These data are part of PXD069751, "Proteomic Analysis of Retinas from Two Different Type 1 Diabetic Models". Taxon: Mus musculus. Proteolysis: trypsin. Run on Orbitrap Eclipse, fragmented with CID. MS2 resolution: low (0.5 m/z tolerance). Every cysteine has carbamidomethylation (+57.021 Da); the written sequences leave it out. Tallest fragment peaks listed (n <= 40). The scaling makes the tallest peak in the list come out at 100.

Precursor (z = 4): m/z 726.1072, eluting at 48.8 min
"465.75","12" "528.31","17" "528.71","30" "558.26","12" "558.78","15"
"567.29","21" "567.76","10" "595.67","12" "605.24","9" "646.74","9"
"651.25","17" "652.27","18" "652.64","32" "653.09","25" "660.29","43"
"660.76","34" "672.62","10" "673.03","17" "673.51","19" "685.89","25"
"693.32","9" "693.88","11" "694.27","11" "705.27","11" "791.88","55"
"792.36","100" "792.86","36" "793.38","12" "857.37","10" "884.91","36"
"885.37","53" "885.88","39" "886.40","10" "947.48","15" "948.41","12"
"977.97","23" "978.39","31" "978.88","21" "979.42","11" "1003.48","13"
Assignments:
m/z 673.51: y5
m/z 792.36: y14^2
m/z 885.37: y16^2 +GE
m/z 978.39: y17^2 +W
m/z 652.64: y17^3
m/z 947.48: b9
m/z 567.29: b10^2 +W
m/z 660.29: b12^2 +GE
Match: VDHQTGPIVWGEPGTNGQHAFYQLIH (low)